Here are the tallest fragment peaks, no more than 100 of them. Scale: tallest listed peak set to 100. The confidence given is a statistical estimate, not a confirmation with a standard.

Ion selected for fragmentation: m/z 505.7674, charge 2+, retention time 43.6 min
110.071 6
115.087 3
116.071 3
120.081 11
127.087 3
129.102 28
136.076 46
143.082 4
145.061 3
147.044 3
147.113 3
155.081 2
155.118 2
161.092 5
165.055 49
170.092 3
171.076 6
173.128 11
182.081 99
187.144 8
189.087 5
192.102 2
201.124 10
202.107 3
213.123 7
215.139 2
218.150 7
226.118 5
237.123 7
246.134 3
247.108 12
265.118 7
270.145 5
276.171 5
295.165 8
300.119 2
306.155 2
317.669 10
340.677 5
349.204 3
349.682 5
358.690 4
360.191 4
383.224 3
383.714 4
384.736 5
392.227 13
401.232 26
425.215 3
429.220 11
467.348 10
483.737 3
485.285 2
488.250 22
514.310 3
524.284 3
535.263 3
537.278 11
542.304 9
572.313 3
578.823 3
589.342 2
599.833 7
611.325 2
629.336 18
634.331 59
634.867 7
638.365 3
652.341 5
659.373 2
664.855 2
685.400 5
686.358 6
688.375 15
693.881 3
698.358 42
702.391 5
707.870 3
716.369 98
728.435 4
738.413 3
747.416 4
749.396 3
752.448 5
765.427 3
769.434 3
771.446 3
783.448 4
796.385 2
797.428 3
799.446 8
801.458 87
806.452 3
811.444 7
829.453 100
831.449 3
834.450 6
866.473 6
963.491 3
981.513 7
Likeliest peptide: GSQRISSIY, probability 99%
Modified residues: none; Chemical formula: C43H71N13O15; Theoretical neutral mass: 1009.5193 Da; Explained intensity: 53%; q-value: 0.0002; Protein match: Structural maintenance of chromosomes protein 1A (SMC1A, Q14683); Protein positions: 965-973; Protein's organism: Homo sapiens; Measured neutral mass: 1009.520 Da
Assignments:
y(1) +Y: 182.081
y(2) +I: 295.165
y(6): 738.413
y(7) +Q: 866.473
b(2) +GS: 145.061
b(4) +QR: 429.220
b(5) +I: 542.304
b(6) +S: 629.336
b(7) +S: 716.369
b(7)^2: 358.690
b(8) +I: 829.453
b(6)-H2O: 611.325
b(7)-H2O: 698.358
b(7)-H2O^2: 349.682
b(8)-H2O: 811.444
a(5): 514.310
a(7): 688.375
a(8): 801.458
IS-CO internal: 173.128
IS internal: 201.124
SQRI internal: 485.285
imm. Y: 136.076

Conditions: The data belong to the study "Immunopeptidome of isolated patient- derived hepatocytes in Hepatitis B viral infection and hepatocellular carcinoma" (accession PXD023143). Organism(s): Homo sapiens. Experimental condition: extract: HLA-I bound peptides (immunoprecipitation). Sample preparation did not include digestion with a protease. Fragmentation was carried out by HCD, with Orbitrap Fusion Lumos as the instrument.